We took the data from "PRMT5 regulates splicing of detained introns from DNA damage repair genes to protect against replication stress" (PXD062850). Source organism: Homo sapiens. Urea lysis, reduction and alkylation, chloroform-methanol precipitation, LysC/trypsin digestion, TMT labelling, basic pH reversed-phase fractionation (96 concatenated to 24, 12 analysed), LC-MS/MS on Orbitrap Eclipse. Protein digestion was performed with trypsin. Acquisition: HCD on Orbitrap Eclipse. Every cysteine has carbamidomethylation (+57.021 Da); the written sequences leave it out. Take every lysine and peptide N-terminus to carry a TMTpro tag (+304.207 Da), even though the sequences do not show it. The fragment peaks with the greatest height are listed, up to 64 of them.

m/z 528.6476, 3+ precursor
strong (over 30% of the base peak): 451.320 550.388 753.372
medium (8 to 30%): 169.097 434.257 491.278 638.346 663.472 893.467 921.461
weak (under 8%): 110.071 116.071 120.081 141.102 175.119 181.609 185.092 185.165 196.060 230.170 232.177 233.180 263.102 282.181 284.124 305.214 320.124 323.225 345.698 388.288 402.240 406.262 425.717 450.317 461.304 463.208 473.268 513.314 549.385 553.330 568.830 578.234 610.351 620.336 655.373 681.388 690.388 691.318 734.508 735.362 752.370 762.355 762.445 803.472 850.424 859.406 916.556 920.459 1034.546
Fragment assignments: [(120.081, "imm(F)"), (141.102, "int. PA-CO"), (169.097, "int. PA"), (263.102, "int. FD"), (282.181, "int. PAI"), (284.124, "int. DPA"), (305.214, "intact tag"), (320.124, "int. GFD"), (406.262, "a1"), (434.257, "b1"), (451.320, "y1"), (473.268, "b2-H2O"), (491.278, "b2"), (550.388, "y2"), (610.351, "a3"), (620.336, "b3-H2O"), (638.346, "b3"), (663.472, "y3"), (734.508, "y4"), (735.362, "b4-H2O"), (753.372, "b4"), (850.424, "b5"), (893.467, "a6"), (921.461, "b6"), (1034.546, "b7")]
Putative peptide: EGFDPAIVK (very strong, 99%)
Modifications: only the fixed ones | Molecular formula: C61[13C]14H120N12[15N]4O20 | Monoisotopic mass: 1582.9216 Da | Bonds covered: 8 of 8 | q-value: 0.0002 | Species: Homo sapiens | Neutral mass: 1582.921 Da | Order not shown by the fragments: none
Probably co-isolated: TFHLLHTVPALDQCR (4+), giving y1 175.119, y3 463.208, b2 553.330, y4 578.234, b3 690.388, y5 691.318, y6 762.355, b4 803.472, y7 859.406, b5 916.556